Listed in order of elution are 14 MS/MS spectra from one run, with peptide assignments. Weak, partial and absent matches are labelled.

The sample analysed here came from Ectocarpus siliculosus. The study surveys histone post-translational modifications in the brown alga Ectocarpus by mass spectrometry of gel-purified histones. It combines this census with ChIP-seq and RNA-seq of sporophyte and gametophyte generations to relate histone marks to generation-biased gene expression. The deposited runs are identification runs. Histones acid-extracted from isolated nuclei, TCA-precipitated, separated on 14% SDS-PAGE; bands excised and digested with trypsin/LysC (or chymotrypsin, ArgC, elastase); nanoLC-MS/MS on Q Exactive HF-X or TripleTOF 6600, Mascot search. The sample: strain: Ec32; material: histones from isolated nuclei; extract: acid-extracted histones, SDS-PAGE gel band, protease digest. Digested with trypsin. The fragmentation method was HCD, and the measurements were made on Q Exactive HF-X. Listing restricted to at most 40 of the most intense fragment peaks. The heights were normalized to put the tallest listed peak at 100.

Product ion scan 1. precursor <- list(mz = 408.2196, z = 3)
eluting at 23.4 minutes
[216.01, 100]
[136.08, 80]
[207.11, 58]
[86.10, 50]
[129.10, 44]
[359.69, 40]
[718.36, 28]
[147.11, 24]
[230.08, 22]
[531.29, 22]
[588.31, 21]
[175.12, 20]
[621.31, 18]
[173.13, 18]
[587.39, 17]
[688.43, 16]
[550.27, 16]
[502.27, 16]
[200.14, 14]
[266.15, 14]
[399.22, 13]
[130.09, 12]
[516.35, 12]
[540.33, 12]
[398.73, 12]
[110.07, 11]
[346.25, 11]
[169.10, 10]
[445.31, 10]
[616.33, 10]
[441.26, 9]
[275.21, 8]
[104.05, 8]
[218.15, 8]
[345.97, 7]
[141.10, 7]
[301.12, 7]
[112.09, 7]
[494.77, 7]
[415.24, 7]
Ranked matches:
1) PPPAAAAAAESAAK [less likely, 35%]
2) PPAANRPDNAAK as its M+1 isotope [less likely, 20%]
3) KTDNFSSPKAK [less likely, 15%]
4) other [less likely, 30%]
More than one peptide fits the precursor and some of the fragments.
Explained peaks for the leading candidate: 129.10: y1-H2O, 359.69: y8++, 718.36: y8, 147.11: y1, 200.14: y2-H2O, 130.09: y1-NH3, 218.15: y2

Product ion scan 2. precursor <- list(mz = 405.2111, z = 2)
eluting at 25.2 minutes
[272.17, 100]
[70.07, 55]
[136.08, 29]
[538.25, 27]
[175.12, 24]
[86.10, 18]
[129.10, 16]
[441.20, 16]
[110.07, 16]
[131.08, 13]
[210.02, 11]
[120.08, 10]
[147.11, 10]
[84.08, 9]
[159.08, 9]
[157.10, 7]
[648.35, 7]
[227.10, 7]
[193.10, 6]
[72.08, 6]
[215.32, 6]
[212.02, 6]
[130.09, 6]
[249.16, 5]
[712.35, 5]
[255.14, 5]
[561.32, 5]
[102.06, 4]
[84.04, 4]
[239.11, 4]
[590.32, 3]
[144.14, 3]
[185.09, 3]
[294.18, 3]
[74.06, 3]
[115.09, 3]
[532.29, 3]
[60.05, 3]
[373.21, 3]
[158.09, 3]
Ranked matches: unknown

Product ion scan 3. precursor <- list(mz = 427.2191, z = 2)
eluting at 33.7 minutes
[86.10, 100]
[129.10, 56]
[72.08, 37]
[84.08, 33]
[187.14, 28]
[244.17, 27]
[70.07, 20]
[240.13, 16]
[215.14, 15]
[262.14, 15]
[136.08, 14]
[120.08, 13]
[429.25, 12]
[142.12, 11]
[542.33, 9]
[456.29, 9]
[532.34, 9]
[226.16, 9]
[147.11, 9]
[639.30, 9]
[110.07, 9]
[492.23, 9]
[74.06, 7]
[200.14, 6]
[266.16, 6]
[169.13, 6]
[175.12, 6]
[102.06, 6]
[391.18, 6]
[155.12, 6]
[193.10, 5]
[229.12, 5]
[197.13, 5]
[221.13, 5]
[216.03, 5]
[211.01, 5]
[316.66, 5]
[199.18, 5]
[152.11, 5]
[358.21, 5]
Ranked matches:
1) LTFTEKD [more likely than not, 70%]
2) other [less likely, 30%]
Explained peaks: 86.10: imm L/I, 84.08: imm K-NH3, 187.14: a2, 215.14: b2, 262.14: y2, 120.08: imm F, 639.30: y5, 492.23: y4, 74.06: imm T, 102.06: imm E, 391.18: y3, 197.13: b2-H2O

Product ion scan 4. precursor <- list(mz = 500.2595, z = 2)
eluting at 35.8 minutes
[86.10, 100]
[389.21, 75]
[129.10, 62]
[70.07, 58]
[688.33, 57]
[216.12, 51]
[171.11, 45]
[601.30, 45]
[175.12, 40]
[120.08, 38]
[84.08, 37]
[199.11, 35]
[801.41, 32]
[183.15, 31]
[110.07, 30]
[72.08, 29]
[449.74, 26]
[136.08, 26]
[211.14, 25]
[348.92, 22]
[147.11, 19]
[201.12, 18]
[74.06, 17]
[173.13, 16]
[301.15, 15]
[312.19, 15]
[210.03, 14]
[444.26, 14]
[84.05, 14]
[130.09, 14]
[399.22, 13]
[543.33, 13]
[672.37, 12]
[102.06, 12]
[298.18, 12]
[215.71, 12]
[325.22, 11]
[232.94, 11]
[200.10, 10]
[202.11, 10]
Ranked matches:
1) TPLSPDVRD [almost certain, 99%]
Explained peaks: 86.10: imm L/I, 389.21: y3, 70.07: imm P, 688.33: y6, 171.11: a2, 601.30: y5, 199.11: b2, 801.41: y7, 183.15: internal-PL-CO, 72.08: imm V, 449.74: y8++, 211.14: internal-PL, 201.12: internal-LS, 74.06: a1, 173.13: internal-LS-CO, 301.15: y5++, 312.19: b3, 399.22: b4, 298.18: internal-PLS

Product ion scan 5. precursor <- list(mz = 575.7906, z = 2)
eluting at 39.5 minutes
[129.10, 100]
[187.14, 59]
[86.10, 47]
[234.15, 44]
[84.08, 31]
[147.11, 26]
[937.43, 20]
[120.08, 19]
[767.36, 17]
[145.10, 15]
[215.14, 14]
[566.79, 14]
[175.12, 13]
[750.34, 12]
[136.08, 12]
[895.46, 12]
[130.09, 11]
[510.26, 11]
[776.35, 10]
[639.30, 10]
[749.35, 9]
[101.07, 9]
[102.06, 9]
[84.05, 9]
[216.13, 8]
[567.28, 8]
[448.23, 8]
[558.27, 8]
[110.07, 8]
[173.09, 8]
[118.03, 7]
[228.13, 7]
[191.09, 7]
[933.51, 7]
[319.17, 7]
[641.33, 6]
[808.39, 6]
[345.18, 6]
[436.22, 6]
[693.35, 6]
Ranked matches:
1) [+27.9949]-NLKQEFESK [highly likely, 90%]
Explained peaks: 129.10: y1-H2O, 86.10: imm L/I, 234.15: y2, 84.08: imm K-NH3, 147.11: y1, 120.08: imm F, 767.36: y6, 566.79: parent-H2O++, 750.34: y6-NH3, 895.46: y7, 130.09: y1-NH3, 510.26: y4, 639.30: y5, 749.35: y6-H2O, 101.07: imm Q, 102.06: imm E, 84.05: imm E-H2O, 216.13: y2-H2O, 567.28: parent-NH3++, 448.23: y7++, 228.13: a2, 641.33: b5, 345.18: y3-H2O

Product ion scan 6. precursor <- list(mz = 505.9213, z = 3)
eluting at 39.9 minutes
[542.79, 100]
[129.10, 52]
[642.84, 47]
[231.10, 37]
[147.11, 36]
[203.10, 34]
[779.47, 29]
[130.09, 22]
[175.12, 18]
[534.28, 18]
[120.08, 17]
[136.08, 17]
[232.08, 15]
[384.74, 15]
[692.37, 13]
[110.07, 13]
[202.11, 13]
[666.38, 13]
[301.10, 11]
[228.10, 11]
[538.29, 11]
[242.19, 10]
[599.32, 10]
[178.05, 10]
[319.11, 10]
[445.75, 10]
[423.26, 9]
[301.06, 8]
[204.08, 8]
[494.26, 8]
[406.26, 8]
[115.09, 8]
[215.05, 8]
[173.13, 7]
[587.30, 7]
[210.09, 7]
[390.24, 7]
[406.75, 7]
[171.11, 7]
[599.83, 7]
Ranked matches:
1) AC[+57.0215]SLPGGPTTGWRR [highly likely, 90%]
Explained peaks: 542.79: y10++, 642.84: y12++, 175.12: y1, 534.28: y10-NH3++, 232.08: b2, 301.10: b3-H2O, 599.32: y11++, 319.11: b3, 204.08: a2, 494.26: y9++

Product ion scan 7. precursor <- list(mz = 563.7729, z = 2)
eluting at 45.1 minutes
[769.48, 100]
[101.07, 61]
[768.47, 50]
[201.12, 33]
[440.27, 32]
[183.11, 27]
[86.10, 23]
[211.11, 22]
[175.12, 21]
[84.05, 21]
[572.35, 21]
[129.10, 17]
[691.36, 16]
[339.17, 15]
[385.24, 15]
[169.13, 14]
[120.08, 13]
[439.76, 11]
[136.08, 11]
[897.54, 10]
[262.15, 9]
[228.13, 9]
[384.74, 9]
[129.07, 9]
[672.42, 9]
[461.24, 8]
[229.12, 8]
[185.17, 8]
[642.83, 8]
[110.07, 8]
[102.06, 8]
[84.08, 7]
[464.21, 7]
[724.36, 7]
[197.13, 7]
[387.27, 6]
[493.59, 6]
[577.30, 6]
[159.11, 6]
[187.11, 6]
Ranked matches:
1) VSTDFISDSR [highly likely, 90%]
Explained peaks: 86.10: imm L/I, 175.12: y1, 120.08: imm F, 262.15: y2, 464.21: y4, 724.36: y6, 577.30: y5, 159.11: a2, 187.11: b2

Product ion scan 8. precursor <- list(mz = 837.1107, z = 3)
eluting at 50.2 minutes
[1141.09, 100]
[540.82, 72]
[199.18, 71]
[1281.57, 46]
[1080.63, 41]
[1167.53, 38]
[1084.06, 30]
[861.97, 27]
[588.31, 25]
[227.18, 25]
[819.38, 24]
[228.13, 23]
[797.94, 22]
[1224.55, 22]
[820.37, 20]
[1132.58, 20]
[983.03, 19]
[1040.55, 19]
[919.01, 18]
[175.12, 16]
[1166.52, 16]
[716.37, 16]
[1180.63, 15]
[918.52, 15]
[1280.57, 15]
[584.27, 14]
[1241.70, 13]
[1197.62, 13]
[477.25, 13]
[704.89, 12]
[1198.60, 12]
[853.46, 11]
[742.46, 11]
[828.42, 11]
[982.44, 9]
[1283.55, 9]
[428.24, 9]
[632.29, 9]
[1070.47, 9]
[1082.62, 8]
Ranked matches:
1) IINSDEIQSVVNDPKPEAQVRR as its M+2 isotope [highly likely, 95%]
Explained peaks: 1141.09: y20++, 540.82: y9++, 199.18: a2, 1080.63: y9, 1084.06: y19++, 861.97: y15++, 227.18: b2, 228.13: internal-IN, 797.94: y14++, 1132.58: y20-NH3++, 983.03: y17++, 1040.55: y18++, 175.12: y1, 1180.63: b11-H2O, 1197.62: y21++, 704.89: y12++, 853.46: y15-NH3++

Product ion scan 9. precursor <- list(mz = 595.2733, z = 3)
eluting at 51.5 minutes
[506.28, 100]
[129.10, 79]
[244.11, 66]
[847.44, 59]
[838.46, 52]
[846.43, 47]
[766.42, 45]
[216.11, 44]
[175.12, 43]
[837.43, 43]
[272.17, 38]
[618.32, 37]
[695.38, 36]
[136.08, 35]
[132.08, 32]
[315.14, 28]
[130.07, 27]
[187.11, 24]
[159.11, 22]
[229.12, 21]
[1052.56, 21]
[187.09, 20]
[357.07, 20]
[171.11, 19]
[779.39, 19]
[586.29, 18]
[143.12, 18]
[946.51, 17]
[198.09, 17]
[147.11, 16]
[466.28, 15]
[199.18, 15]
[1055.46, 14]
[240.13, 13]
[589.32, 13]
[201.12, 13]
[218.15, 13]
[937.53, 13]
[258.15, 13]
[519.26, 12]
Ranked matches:
1) GWAVSVEW[+31.9898]TDDPHPR [less likely, 35%]
2) other [more likely than not, 65%]
Explained peaks: 506.28: y4, 244.11: b2, 216.11: a2, 175.12: y1, 272.17: y2, 315.14: b3, 1055.46: y8, 240.13: internal-AVS-H2O, 258.15: internal-AVS

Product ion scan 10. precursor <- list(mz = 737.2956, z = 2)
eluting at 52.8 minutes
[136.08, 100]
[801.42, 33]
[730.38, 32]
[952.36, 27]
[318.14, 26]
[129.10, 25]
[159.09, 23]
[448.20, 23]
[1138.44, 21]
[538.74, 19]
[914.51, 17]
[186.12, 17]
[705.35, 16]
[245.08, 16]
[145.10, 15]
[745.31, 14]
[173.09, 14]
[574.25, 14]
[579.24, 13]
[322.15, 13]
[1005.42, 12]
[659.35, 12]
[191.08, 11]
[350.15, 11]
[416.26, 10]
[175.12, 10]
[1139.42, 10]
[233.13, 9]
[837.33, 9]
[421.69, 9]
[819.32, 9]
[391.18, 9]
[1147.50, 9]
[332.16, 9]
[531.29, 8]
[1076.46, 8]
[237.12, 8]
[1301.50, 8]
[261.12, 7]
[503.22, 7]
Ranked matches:
1) ATYWDEEMGKED [almost certain, 99%]
Explained peaks: 136.08: imm Y, 952.36: y8, 318.14: b3-H2O, 159.09: imm W, 448.20: y4, 1138.44: y9, 186.12: internal-GK, 245.08: y2-H2O, 145.10: a2, 173.09: b2, 579.24: y5, 322.15: internal-YW-CO, 350.15: internal-YW, 837.33: y7, 819.32: y7-H2O, 391.18: y3, 1301.50: y10

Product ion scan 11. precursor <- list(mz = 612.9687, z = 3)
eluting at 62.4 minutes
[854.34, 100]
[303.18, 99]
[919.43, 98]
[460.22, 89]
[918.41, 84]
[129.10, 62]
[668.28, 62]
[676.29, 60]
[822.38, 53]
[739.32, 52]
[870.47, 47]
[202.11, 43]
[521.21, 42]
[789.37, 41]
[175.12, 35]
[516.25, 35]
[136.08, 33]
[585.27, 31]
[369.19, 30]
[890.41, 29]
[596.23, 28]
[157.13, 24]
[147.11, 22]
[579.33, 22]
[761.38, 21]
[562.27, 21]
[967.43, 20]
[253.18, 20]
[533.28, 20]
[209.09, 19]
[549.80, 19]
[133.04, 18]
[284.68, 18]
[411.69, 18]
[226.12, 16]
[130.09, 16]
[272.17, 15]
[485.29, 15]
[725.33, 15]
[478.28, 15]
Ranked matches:
1) NKDKIEAAIDAFCDQR [highly likely, 90%]
Explained peaks: 854.34: y7, 303.18: y2, 668.28: y5, 739.32: y6, 870.47: b8, 521.21: y4, 789.37: y14-NH3++, 175.12: y1, 967.43: y8, 549.80: b10++, 226.12: b2-NH3

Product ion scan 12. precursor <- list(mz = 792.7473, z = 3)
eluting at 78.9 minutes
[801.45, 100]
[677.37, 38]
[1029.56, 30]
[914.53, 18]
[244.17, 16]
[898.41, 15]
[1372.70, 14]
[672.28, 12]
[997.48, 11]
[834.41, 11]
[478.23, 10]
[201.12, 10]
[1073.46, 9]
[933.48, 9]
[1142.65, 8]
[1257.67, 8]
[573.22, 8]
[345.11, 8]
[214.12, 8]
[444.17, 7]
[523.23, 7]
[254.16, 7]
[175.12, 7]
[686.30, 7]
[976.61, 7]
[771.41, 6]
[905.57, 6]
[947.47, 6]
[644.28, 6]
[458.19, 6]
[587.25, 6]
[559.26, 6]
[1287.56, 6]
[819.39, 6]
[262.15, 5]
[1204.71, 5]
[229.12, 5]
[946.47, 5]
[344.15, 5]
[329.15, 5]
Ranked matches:
1) M[+15.9949]RSLDEN[-17.0265]DLVDIAGHILLQPK [less likely, 35%]
2) other [more likely than not, 65%]
Explained peaks: 244.17: y2, 1073.46: b9, 976.61: y9, 771.41: parent-CH4SO+++, 905.57: y8, 644.28: b11++, 1287.56: b11, 1204.71: y11, 946.47: b17++

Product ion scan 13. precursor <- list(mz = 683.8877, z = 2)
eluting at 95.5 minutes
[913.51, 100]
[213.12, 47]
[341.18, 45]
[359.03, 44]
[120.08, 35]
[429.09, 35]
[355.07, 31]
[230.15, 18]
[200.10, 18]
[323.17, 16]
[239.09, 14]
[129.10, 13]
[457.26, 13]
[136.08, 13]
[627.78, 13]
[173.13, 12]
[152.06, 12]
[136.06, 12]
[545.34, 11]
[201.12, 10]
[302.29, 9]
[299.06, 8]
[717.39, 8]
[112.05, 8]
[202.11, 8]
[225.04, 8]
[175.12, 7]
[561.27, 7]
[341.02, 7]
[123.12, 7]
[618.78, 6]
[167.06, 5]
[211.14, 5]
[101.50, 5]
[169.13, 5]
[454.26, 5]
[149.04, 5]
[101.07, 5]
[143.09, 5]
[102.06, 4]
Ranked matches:
1) [+27.9949]-IAQIPVGDSLLGR [more likely than not, 80%]
2) other [less likely, 20%]
Explained peaks: 913.51: y9, 213.12: b2, 341.18: b3, 323.17: b3-H2O, 457.26: y9++, 545.34: y5, 717.39: y7, 175.12: y1, 454.26: b4, 101.07: imm Q

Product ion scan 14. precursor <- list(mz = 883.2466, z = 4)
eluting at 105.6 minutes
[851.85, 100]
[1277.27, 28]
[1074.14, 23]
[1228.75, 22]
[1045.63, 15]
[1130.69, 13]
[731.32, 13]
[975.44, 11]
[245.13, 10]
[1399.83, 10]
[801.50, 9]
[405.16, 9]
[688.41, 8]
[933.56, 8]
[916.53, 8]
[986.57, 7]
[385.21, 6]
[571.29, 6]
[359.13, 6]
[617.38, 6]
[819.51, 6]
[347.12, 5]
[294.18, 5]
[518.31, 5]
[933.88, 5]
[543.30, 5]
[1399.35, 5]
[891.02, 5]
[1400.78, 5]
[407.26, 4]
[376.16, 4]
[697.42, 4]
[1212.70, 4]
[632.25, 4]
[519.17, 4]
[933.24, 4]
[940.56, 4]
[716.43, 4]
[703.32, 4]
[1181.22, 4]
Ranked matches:
1) LVGDWC[+57.0215]PFPPVLGPLVLGRLEPAKDLAVFPVR as its M+2 isotope [almost certain, 99%]
Explained peaks: 851.85: y24+++, 1277.27: y24++, 1074.14: y20++, 1228.75: y23++, 1045.63: y19++, 1130.69: y21++, 731.32: b6, 975.44: b8, 245.13: internal-PF, 801.50: y7, 405.16: internal-C[+57.0215]PF, 688.41: y6, 916.53: y8, 986.57: y27+++, 385.21: b4, 571.29: b5, 359.13: internal-GDW, 617.38: y5, 819.51: y23+++, 347.12: internal-WC[+57.0215], 294.18: internal-PPV, 518.31: y4, 543.30: a5, 1399.35: y26++, 891.02: y16++, 407.26: internal-PPVL, 697.42: y19+++, 1212.70: y11, 519.17: internal-GDWC[+57.0215], 933.24: y26+++, 940.56: y17++, 716.43: y20+++, 703.32: a6